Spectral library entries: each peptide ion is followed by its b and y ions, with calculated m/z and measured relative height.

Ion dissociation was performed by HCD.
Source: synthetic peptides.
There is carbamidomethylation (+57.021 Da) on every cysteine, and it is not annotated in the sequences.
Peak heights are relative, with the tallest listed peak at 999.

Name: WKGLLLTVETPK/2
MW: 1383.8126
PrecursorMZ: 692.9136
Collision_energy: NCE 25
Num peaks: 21
147.1128 22 y1
244.1656 159 y2
315.1815 392 b2
345.2133 103 y3
372.2030 52 b3
474.2558 47 y4
485.2871 139 b4
573.3243 56 y5
598.3712 131 b5
599.8739 293 y11(2+)
674.3719 219 y6
711.4552 91 b6
787.4560 264 y7
812.5029 33 b7
900.5400 300 y8
911.5713 22 b8
1013.6241 70 y9
1040.6139 48 b9
1070.6456 999 y10
1141.6616 88 b10
1198.7406 24 y11

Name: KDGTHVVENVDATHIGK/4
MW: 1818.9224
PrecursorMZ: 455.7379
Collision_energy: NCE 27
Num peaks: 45
147.1128 78 y1
204.1343 230 y2
227.6423 122 y4(2+)
244.1292 18 b2
270.1323 247 b5(2+)
278.1661 117 y5(2+)
313.6847 278 y6(2+)
317.2183 216 y3
319.6665 250 b6(2+)
369.2007 189 b7(2+)
371.1981 142 y7(2+)
394.8753 13 y11(3+)
398.8632 14 b11(3+)
402.1983 19 b4
420.7323 73 y8(2+)
427.8981 18 y12(3+)
433.7220 270 b8(2+)
454.2773 288 y4
473.5844 12 y13(3+)
477.7538 99 y9(2+)
490.7434 999 b9(2+)
501.9111 34 b14(3+)
526.2741 151 y15(3+)
539.2573 622 b5
539.6058 17 b15(3+)
540.2776 351 b10(2+)
542.2751 167 y10(2+)
555.3250 318 y5
558.6129 80 b16(3+)
564.6165 215 y16(3+)
591.8093 275 y11(2+)
597.7911 335 b11(2+)
626.3621 480 y6
633.3097 84 b12(2+)
638.3256 155 b6
641.3435 46 y12(2+)
683.8335 34 b13(2+)
737.3940 66 b7
741.3890 777 y7
752.3630 27 b14(2+)
840.4574 83 y8
866.4366 45 b8
954.5003 107 y9
980.4796 51 b9
1083.5430 32 y10

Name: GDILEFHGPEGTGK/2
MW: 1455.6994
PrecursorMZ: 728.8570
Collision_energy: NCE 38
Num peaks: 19
147.1128 441 y1
173.0557 81 b2
204.1343 268 y2
286.1397 657 b3
305.1819 118 y3
362.2034 280 y4
391.6932 93 y8(2+)
399.2238 67 b4
491.2460 44 y5
528.2664 96 b5
586.2908 86 y11(2+)
588.2988 362 y6
645.3203 999 y7
675.3348 51 b6
782.3792 405 y8
869.4152 106 b8
929.4476 203 y9
1058.4901 149 y10
1171.5742 102 y11

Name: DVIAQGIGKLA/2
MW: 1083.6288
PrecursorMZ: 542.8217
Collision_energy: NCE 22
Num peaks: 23
203.1390 477 y2
215.1026 712 b2
328.1867 665 b3
331.2340 113 y3
343.7134 70 y7(2+)
379.2320 38 y8(2+)
388.2554 422 y4
399.2238 397 b4
435.7740 592 y9(2+)
441.7558 969 b9(2+)
485.3082 17 y10(2+)
498.2979 308 b10(2+)
501.3395 96 y5
527.2824 256 b5
558.3610 649 y6
584.3038 185 b6
686.4196 391 y7
697.3879 494 b7
754.4094 178 b8
757.4567 999 y8
870.5407 598 y9
882.5043 834 b9
995.5884 157 b10

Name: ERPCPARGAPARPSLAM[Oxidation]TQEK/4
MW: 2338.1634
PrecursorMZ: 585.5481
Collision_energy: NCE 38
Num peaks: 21
147.1128 691 y1
276.1554 375 y2
286.1510 297 b2
404.2140 129 y3
434.2163 161 b7(2+)
440.5632 256 b12(3+)
498.2456 275 b9(2+)
505.2617 85 y4
539.6194 242 b15(3+)
543.2344 300 b4
563.2985 999 b16(3+)
582.2905 388 b11(2+)
612.3103 479 b17(3+)
624.3243 177 y11(2+)
645.9929 221 b18(3+)
652.9963 265 y18(3+)
672.8506 100 y12(2+)
685.3472 171 y19(3+)
688.6790 306 b19(3+)
731.6932 214 b20(3+)
836.4182 221 y7

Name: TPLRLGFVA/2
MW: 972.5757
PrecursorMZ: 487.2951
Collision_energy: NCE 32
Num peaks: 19
189.1234 204 y2
199.1077 60 b2
234.6501 2 b4(2+)
291.1921 2 b5(2+)
312.1918 13 b3
319.7029 73 b6(2+)
336.1918 5 y3
393.2371 178 b7(2+)
436.7713 183 y8(2+)
442.7713 34 b8(2+)
468.2929 75 b4
506.2973 4 y5
581.3770 23 b5
638.3984 199 b6
662.3984 73 y6
775.4825 211 y7
785.4669 999 b7
872.5353 119 y8
884.5353 87 b8